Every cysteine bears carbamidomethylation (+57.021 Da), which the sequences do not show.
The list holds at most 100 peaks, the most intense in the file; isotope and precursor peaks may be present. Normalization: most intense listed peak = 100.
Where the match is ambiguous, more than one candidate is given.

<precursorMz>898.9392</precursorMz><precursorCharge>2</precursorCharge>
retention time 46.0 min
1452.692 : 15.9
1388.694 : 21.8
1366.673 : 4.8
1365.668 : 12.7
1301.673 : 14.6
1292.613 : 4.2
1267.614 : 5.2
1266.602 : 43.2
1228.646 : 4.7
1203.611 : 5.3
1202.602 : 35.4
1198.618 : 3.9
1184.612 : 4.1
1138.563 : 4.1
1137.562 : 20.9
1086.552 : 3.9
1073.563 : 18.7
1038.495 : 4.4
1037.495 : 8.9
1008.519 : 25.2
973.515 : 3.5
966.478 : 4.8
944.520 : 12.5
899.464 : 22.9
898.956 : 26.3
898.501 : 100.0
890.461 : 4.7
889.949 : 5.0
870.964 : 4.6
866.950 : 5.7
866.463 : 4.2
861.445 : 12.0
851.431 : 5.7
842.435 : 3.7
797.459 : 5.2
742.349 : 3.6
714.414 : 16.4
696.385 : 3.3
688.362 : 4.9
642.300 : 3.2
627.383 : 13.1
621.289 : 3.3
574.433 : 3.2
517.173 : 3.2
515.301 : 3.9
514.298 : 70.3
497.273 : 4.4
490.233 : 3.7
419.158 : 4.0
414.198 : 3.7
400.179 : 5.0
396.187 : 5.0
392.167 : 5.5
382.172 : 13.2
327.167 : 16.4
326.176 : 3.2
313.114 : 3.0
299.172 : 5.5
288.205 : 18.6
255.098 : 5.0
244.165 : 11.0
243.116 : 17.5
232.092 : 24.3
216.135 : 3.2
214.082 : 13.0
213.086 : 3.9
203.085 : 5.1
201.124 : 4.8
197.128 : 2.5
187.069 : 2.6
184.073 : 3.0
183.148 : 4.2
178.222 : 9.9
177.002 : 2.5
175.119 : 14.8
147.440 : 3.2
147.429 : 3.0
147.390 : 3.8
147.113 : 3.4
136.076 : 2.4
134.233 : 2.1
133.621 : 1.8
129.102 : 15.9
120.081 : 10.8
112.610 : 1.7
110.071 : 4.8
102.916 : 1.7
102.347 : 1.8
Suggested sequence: SGSLSVEEFM(ox)SLPELR (very strong)
PTMs: oxidation on M10 | Calculated monoisotopic mass: 1795.8662 Da | Mass error: -1.3 ppm | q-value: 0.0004 | Observed mass: 1795.864 Da | Stretches of unproven order: S1-S3, P13-E14
Fragment assignments: 120.081: immonium F | 175.119: y(1) | 201.124: internal SL | 214.082: b(3)-H2O | 232.092: b(3) | 288.205: y(2) | 327.167: b(4)-H2O | 414.198: b(5)-H2O | 497.273: y(4)-NH3 | 514.298: y(4) | 515.301: y(4) 13C | 627.383: y(5) | 642.300: b(7)-H2O | 714.414: y(6) | 797.459: y(7)-CH4SO | 861.445: y(7) | 866.950: parent-CH4SO++ | 944.520: y(8)-CH4SO | 1008.519: y(8) | 1073.563: y(9)-CH4SO | 1137.562: y(9) | 1138.563: y(9) 13C | 1202.602: y(10)-CH4SO | 1203.611: y(10)-CH4SO 13C | 1266.602: y(10) | 1267.614: y(10) 13C | 1301.673: y(11)-CH4SO | 1365.668: y(11) | 1366.673: y(11) 13C | 1388.694: y(12)-CH4SO | 1452.692: y(12)

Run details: Recorded for this sample: run type: standard; material: synthetic tryptic peptide pool. Spectra were acquired by HCD fragmentation; the instrument was Orbitrap Fusion ETD. Material: synthetic peptides.